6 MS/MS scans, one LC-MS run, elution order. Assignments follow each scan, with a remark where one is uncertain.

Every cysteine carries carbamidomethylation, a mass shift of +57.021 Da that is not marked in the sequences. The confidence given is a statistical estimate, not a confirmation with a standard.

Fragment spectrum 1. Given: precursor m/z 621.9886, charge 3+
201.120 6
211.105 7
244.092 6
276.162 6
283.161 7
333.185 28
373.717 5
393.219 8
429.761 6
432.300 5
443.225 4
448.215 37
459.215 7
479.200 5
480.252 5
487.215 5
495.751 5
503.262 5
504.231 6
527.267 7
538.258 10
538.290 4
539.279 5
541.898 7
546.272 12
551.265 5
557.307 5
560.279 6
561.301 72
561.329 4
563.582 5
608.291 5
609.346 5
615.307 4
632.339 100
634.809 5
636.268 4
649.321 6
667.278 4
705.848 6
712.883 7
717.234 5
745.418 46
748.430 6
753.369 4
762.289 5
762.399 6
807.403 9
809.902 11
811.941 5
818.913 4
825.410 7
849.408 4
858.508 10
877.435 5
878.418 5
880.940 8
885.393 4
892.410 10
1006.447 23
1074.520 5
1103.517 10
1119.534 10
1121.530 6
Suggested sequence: M(+15.99)PSTTAISSNISSPVTVR
P(correct): 0.60
Lower-ranked matches: nothing close
Precursor neutral mass: 1862.944 Da
Fragment ions:
201.120 6 [n/a]
211.105 7 [n/a]
244.092 6 [n/a]
276.162 6 [n/a]
283.161 7 [n/a]
333.185 28 [n/a]
373.717 5 [n/a]
393.219 8 [n/a]
429.761 6 [y8++]
432.300 5 [n/a]
443.225 4 [n/a]
448.215 37 [n/a]
459.215 7 [n/a]
479.200 5 [n/a]
480.252 5 [n/a]
487.215 5 [n/a]
495.751 5 [n/a]
503.262 5 [n/a]
504.231 6 [n/a]
527.267 7 [n/a]
538.258 10 [n/a]
538.290 4 [n/a]
539.279 5 [n/a]
541.898 7 [n/a]
546.272 12 [n/a]
551.265 5 [n/a]
557.307 5 [n/a]
560.279 6 [n/a]
561.301 72 [n/a]
561.329 4 [n/a]
563.582 5 [n/a]
608.291 5 [n/a]
609.346 5 [n/a]
615.307 4 [n/a]
632.339 100 [n/a]
634.809 5 [n/a]
636.268 4 [n/a]
649.321 6 [n/a]
667.278 4 [n/a]
705.848 6 [n/a]
712.883 7 [n/a]
717.234 5 [n/a]
745.418 46 [y7]
748.430 6 [n/a]
753.369 4 [n/a]
762.289 5 [n/a]
762.399 6 [n/a]
807.403 9 [n/a]
809.902 11 [n/a]
811.941 5 [n/a]
818.913 4 [n/a]
825.410 7 [n/a]
849.408 4 [n/a]
858.508 10 [y8]
877.435 5 [n/a]
878.418 5 [n/a]
880.940 8 [n/a]
885.393 4 [n/a]
892.410 10 [b9]
1006.447 23 [b10]
1074.520 5 [n/a]
1103.517 10 [n/a]
1119.534 10 [b11]
1121.530 6 [n/a]

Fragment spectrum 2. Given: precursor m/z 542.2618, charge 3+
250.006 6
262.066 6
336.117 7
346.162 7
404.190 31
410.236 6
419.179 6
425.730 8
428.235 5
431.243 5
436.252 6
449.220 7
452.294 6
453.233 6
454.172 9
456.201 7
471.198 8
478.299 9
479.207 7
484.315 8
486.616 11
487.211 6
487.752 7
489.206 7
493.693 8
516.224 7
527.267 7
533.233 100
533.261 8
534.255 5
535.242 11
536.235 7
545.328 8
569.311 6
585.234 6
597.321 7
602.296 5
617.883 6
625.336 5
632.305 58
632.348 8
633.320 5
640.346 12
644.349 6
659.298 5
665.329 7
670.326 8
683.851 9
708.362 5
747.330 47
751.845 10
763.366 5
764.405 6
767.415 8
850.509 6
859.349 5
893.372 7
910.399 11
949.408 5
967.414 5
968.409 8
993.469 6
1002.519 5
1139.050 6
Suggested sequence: ACLISLGYDVENDR
P(correct): 0.90
Lower-ranked matches: nothing close
Modifications: only the fixed ones
Molecular formula: C68H109N19O25S
Cleavages seen: 6 of 13
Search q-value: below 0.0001
Precursor neutral mass: 1623.764 Da
Fragment ions:
250.006 6 [n/a]
262.066 6 [n/a]
336.117 7 [n/a]
346.162 7 [n/a]
404.190 31 [y3]
410.236 6 [n/a]
419.179 6 [n/a]
425.730 8 [n/a]
428.235 5 [n/a]
431.243 5 [n/a]
436.252 6 [n/a]
449.220 7 [n/a]
452.294 6 [n/a]
453.233 6 [n/a]
454.172 9 [n/a]
456.201 7 [n/a]
471.198 8 [n/a]
478.299 9 [n/a]
479.207 7 [n/a]
484.315 8 [n/a]
486.616 11 [n/a]
487.211 6 [n/a]
487.752 7 [n/a]
489.206 7 [n/a]
493.693 8 [n/a]
516.224 7 [n/a]
527.267 7 [b5-H2O]
533.233 100 [y4]
533.261 8 [n/a]
534.255 5 [n/a]
535.242 11 [n/a]
536.235 7 [n/a]
545.328 8 [n/a]
569.311 6 [n/a]
585.234 6 [n/a]
597.321 7 [n/a]
602.296 5 [n/a]
617.883 6 [n/a]
625.336 5 [n/a]
632.305 58 [y5]
632.348 8 [n/a]
633.320 5 [n/a]
640.346 12 [b6-H2O]
644.349 6 [n/a]
659.298 5 [n/a]
665.329 7 [n/a]
670.326 8 [n/a]
683.851 9 [n/a]
708.362 5 [n/a]
747.330 47 [y6]
751.845 10 [n/a]
763.366 5 [n/a]
764.405 6 [n/a]
767.415 8 [n/a]
850.509 6 [n/a]
859.349 5 [n/a]
893.372 7 [y7-NH3]
910.399 11 [y7]
949.408 5 [y8-H2O]
967.414 5 [y8]
968.409 8 [n/a]
993.469 6 [b9]
1002.519 5 [n/a]
1139.050 6 [n/a]

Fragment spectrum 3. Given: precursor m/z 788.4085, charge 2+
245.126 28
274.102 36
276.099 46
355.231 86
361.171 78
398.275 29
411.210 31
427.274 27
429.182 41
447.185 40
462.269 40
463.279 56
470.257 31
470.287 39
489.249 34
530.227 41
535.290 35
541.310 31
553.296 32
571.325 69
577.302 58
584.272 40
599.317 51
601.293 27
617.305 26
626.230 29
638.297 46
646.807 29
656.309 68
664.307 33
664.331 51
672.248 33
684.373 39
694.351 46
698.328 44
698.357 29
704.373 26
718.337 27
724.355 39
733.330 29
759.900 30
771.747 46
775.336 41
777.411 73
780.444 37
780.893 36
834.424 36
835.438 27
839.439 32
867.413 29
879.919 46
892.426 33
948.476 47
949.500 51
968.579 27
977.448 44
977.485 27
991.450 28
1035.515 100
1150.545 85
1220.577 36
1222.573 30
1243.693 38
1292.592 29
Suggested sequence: GLIAADSNGLSDPFAK
P(correct): 0.99
Lower-ranked matches: nothing close
Modifications: none
Molecular formula: C69H110N18O24
Cleavages seen: 11 of 15
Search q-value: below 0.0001
Precursor neutral mass: 1574.802 Da
Fragment ions:
245.126 28 [n/a]
274.102 36 [internal-ADS]
276.099 46 [n/a]
355.231 86 [b4]
361.171 78 [n/a]
398.275 29 [n/a]
411.210 31 [n/a]
427.274 27 [n/a]
429.182 41 [n/a]
447.185 40 [internal-SDPF]
462.269 40 [y4]
463.279 56 [n/a]
470.257 31 [n/a]
470.287 39 [n/a]
489.249 34 [n/a]
530.227 41 [n/a]
535.290 35 [n/a]
541.310 31 [n/a]
553.296 32 [n/a]
571.325 69 [n/a]
577.302 58 [y5]
584.272 40 [n/a]
599.317 51 [n/a]
601.293 27 [n/a]
617.305 26 [n/a]
626.230 29 [n/a]
638.297 46 [y13-NH3++]
646.807 29 [y13++]
656.309 68 [n/a]
664.307 33 [n/a]
664.331 51 [y6]
672.248 33 [n/a]
684.373 39 [n/a]
694.351 46 [y14-H2O++]
698.328 44 [n/a]
698.357 29 [n/a]
704.373 26 [n/a]
718.337 27 [n/a]
724.355 39 [b8-H2O]
733.330 29 [n/a]
759.900 30 [y15++]
771.747 46 [n/a]
775.336 41 [n/a]
777.411 73 [y7]
780.444 37 [n/a]
780.893 36 [n/a]
834.424 36 [y8]
835.438 27 [n/a]
839.439 32 [n/a]
867.413 29 [n/a]
879.919 46 [n/a]
892.426 33 [n/a]
948.476 47 [y9]
949.500 51 [n/a]
968.579 27 [n/a]
977.448 44 [n/a]
977.485 27 [n/a]
991.450 28 [n/a]
1035.515 100 [y10]
1150.545 85 [y11]
1220.577 36 [n/a]
1222.573 30 [n/a]
1243.693 38 [n/a]
1292.592 29 [y13]

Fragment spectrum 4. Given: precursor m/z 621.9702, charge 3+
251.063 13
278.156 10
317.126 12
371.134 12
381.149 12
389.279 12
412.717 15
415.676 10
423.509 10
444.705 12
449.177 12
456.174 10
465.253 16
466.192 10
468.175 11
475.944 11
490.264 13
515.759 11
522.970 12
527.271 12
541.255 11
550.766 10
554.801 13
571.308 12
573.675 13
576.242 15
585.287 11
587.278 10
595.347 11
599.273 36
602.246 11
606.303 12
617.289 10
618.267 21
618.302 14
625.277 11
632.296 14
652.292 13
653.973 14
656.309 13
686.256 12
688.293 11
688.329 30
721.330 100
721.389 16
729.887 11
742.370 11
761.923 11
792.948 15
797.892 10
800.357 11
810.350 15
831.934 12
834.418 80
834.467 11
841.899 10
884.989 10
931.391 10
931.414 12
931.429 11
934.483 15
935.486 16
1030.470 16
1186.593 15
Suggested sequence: TIADESAENVIDWWSK
P(correct): 0.90
Lower-ranked matches: nothing close
Modifications: none
Molecular formula: C83H122N20O29
Cleavages seen: 4 of 15
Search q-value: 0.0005
Precursor neutral mass: 1862.889 Da
Fragment ions:
251.063 13 [n/a]
278.156 10 [n/a]
317.126 12 [n/a]
371.134 12 [n/a]
381.149 12 [n/a]
389.279 12 [n/a]
412.717 15 [n/a]
415.676 10 [n/a]
423.509 10 [n/a]
444.705 12 [n/a]
449.177 12 [n/a]
456.174 10 [n/a]
465.253 16 [n/a]
466.192 10 [n/a]
468.175 11 [n/a]
475.944 11 [n/a]
490.264 13 [n/a]
515.759 11 [y8-NH3++]
522.970 12 [n/a]
527.271 12 [n/a]
541.255 11 [n/a]
550.766 10 [n/a]
554.801 13 [n/a]
571.308 12 [n/a]
573.675 13 [n/a]
576.242 15 [n/a]
585.287 11 [n/a]
587.278 10 [n/a]
595.347 11 [n/a]
599.273 36 [b6-H2O]
602.246 11 [n/a]
606.303 12 [y4]
617.289 10 [n/a]
618.267 21 [n/a]
618.302 14 [n/a]
625.277 11 [n/a]
632.296 14 [n/a]
652.292 13 [n/a]
653.973 14 [n/a]
656.309 13 [n/a]
686.256 12 [n/a]
688.293 11 [n/a]
688.329 30 [n/a]
721.330 100 [y5]
721.389 16 [n/a]
729.887 11 [n/a]
742.370 11 [n/a]
761.923 11 [n/a]
792.948 15 [n/a]
797.892 10 [n/a]
800.357 11 [n/a]
810.350 15 [n/a]
831.934 12 [n/a]
834.418 80 [y6]
834.467 11 [n/a]
841.899 10 [n/a]
884.989 10 [n/a]
931.391 10 [b9]
931.414 12 [n/a]
931.429 11 [n/a]
934.483 15 [n/a]
935.486 16 [n/a]
1030.470 16 [b10]
1186.593 15 [n/a]

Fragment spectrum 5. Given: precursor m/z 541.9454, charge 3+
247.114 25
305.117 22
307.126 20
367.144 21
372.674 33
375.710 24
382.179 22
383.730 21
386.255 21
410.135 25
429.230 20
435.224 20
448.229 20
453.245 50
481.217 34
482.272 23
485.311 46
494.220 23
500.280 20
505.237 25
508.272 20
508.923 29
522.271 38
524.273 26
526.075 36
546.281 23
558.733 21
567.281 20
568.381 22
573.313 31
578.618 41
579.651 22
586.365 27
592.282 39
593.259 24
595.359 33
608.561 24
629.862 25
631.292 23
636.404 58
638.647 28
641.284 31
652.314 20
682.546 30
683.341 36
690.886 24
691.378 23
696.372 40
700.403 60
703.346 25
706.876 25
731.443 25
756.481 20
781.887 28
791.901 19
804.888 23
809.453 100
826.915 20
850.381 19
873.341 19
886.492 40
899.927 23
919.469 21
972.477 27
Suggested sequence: NFLDTFWTNPQIK
P(correct): 0.90
Lower-ranked matches: nothing close
Modifications: none
Molecular formula: C77H110N18O21
Cleavages seen: 3 of 12
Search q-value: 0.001
Precursor neutral mass: 1622.814 Da
Fragment ions:
247.114 25 [n/a]
305.117 22 [n/a]
307.126 20 [n/a]
367.144 21 [n/a]
372.674 33 [n/a]
375.710 24 [n/a]
382.179 22 [n/a]
383.730 21 [n/a]
386.255 21 [n/a]
410.135 25 [n/a]
429.230 20 [n/a]
435.224 20 [y7-NH3++]
448.229 20 [n/a]
453.245 50 [n/a]
481.217 34 [n/a]
482.272 23 [n/a]
485.311 46 [y4]
494.220 23 [n/a]
500.280 20 [n/a]
505.237 25 [n/a]
508.272 20 [y8-H2O++]
508.923 29 [n/a]
522.271 38 [n/a]
524.273 26 [n/a]
526.075 36 [n/a]
546.281 23 [n/a]
558.733 21 [n/a]
567.281 20 [n/a]
568.381 22 [n/a]
573.313 31 [n/a]
578.618 41 [n/a]
579.651 22 [n/a]
586.365 27 [n/a]
592.282 39 [n/a]
593.259 24 [n/a]
595.359 33 [n/a]
608.561 24 [n/a]
629.862 25 [n/a]
631.292 23 [n/a]
636.404 58 [n/a]
638.647 28 [n/a]
641.284 31 [n/a]
652.314 20 [n/a]
682.546 30 [n/a]
683.341 36 [n/a]
690.886 24 [n/a]
691.378 23 [n/a]
696.372 40 [n/a]
700.403 60 [y6]
703.346 25 [n/a]
706.876 25 [n/a]
731.443 25 [n/a]
756.481 20 [n/a]
781.887 28 [n/a]
791.901 19 [n/a]
804.888 23 [n/a]
809.453 100 [n/a]
826.915 20 [n/a]
850.381 19 [n/a]
873.341 19 [n/a]
886.492 40 [y7]
899.927 23 [n/a]
919.469 21 [n/a]
972.477 27 [n/a]

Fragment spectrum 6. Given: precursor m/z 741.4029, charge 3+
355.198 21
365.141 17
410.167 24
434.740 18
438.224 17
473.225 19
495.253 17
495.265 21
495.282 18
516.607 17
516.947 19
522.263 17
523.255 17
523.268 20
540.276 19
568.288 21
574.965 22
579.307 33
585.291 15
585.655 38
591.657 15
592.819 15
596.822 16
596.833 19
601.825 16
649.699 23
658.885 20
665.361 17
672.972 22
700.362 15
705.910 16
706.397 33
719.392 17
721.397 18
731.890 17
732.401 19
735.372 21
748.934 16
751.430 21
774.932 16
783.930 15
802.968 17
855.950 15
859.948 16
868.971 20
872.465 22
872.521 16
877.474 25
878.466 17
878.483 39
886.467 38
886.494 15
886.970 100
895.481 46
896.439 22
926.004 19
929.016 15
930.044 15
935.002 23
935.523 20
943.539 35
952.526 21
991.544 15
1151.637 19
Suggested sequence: QPSNLPGTVAVHILSSTSLMAV
P(correct): 0.60
Lower-ranked matches: nothing close
Precursor neutral mass: 2221.187 Da
Fragment ions:
355.198 21 [n/a]
365.141 17 [n/a]
410.167 24 [b4-NH3]
434.740 18 [n/a]
438.224 17 [n/a]
473.225 19 [n/a]
495.253 17 [n/a]
495.265 21 [n/a]
495.282 18 [n/a]
516.607 17 [n/a]
516.947 19 [n/a]
522.263 17 [b5-H2O]
523.255 17 [b5-NH3]
523.268 20 [n/a]
540.276 19 [b5]
568.288 21 [n/a]
574.965 22 [n/a]
579.307 33 [n/a]
585.291 15 [n/a]
585.655 38 [n/a]
591.657 15 [n/a]
592.819 15 [n/a]
596.822 16 [n/a]
596.833 19 [n/a]
601.825 16 [n/a]
649.699 23 [n/a]
658.885 20 [n/a]
665.361 17 [n/a]
672.972 22 [n/a]
700.362 15 [n/a]
705.910 16 [n/a]
706.397 33 [n/a]
719.392 17 [n/a]
721.397 18 [n/a]
731.890 17 [n/a]
732.401 19 [n/a]
735.372 21 [n/a]
748.934 16 [n/a]
751.430 21 [n/a]
774.932 16 [n/a]
783.930 15 [n/a]
802.968 17 [n/a]
855.950 15 [n/a]
859.948 16 [n/a]
868.971 20 [n/a]
872.465 22 [n/a]
872.521 16 [n/a]
877.474 25 [n/a]
878.466 17 [n/a]
878.483 39 [n/a]
886.467 38 [b18-H2O++]
886.494 15 [n/a]
886.970 100 [b18-NH3++]
895.481 46 [b18++]
896.439 22 [n/a]
926.004 19 [n/a]
929.016 15 [n/a]
930.044 15 [n/a]
935.002 23 [n/a]
935.523 20 [n/a]
943.539 35 [n/a]
952.526 21 [n/a]
991.544 15 [n/a]
1151.637 19 [n/a]

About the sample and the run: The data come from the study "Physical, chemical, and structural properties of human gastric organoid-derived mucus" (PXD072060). Organisms in this study: Homo sapiens and Sus scrofa domesticus. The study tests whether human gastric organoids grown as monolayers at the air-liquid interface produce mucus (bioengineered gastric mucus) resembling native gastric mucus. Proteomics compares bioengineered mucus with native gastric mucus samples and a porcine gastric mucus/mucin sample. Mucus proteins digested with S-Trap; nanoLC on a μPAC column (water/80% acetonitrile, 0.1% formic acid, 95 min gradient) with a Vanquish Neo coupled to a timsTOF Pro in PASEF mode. Proteolysis was carried out with trypsin. The instrument in this experiment was Bruker Daltonics timsTOF series.